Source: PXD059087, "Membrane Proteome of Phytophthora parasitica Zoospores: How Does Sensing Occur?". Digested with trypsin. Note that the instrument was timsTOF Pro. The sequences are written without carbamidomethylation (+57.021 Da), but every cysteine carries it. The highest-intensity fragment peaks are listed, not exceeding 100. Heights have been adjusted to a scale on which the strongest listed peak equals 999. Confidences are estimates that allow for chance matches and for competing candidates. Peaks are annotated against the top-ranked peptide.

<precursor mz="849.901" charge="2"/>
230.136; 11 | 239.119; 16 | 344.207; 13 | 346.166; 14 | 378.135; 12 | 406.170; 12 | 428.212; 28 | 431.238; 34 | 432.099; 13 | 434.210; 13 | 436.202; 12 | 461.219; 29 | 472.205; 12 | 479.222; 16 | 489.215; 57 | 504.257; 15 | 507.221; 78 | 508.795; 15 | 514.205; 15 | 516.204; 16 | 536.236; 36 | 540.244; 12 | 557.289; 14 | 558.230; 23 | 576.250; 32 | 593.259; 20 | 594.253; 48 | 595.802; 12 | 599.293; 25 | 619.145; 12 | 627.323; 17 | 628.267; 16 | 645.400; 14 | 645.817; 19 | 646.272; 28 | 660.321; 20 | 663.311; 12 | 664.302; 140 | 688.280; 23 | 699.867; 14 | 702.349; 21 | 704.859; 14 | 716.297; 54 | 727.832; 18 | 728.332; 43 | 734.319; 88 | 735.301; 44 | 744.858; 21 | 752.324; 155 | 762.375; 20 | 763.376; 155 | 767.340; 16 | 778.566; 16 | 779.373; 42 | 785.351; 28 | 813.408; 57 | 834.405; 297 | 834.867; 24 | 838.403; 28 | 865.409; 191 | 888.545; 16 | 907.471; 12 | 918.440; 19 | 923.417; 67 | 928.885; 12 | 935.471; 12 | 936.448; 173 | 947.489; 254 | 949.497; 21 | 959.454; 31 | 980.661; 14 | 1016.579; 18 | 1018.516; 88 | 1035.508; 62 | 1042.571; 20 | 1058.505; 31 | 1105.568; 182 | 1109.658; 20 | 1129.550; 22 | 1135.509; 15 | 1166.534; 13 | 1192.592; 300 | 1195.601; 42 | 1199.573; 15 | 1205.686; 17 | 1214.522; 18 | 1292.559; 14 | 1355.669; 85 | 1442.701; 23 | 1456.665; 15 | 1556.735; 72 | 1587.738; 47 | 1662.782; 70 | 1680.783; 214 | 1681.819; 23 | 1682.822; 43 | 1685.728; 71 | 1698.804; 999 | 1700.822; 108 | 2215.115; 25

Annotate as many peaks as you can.
y4 536.236
y5 +Q 664.302
y6 +V 763.376
y7 +A 834.405
y8 +I 947.489
y9 +A 1018.516
y10 +S 1105.568
y11 +S 1192.592
y12 +Y 1355.669
y13 +S 1442.701
y14 +N 1556.735
b5 507.221
b6 +S 594.253
b8 +SA 752.324
b9 +I 865.409
b10 +A 936.448
b11 +V 1035.508
b5-H2O 489.215
b6-H2O 576.250
b8-H2O 734.319
b8-NH3 735.301
b10-H2O 918.440
p 1698.804

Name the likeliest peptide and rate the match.
1. AANSYSSAIAVQEEMK (confidence 0.99)

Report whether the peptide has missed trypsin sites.
Missed sites: 0.

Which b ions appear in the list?
b5, b6, b8, b9, b10 and b11.